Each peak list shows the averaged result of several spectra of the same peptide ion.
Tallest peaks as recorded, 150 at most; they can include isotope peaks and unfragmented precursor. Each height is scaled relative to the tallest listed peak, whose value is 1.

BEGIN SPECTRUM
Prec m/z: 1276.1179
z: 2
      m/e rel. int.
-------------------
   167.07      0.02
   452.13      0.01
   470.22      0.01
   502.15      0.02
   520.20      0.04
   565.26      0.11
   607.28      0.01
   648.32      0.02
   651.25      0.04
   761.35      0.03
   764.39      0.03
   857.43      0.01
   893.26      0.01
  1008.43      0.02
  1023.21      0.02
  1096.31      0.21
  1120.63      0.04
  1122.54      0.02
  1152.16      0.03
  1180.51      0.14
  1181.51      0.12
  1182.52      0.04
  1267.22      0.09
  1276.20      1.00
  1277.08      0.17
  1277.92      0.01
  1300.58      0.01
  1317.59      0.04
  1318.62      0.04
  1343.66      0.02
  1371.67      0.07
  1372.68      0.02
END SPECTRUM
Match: MVEPGHLDQ[Deamidated]LLHPQFENPSAYK
Confidence: moderate
Runners-up: MVEPGHLDQLLHPQFEN[Deamidated]PSAYK [very weak]; MVEPGHLDQLLHPQ[Deamidated]FENPSAYK [very weak]
Fragment ions under the best match: [(565.26, "y5"), (651.25, "b6"), (764.39, "b7"), (1008.43, "b9"), (1096.31, "y19^2"), (1152.16, "y20-H2O^2"), (1180.51, "y10"), (1181.51, "y10 13C"), (1267.22, "precursor-H2O^2"), (1300.58, "y11-NH3"), (1317.59, "y11"), (1343.66, "a12"), (1371.67, "b12"), (1372.68, "b12 13C")]

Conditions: Organism of origin: Zea mays. MS2 fragmentation method: HCD. Expect fragment mass errors of up to 0.5 m/z.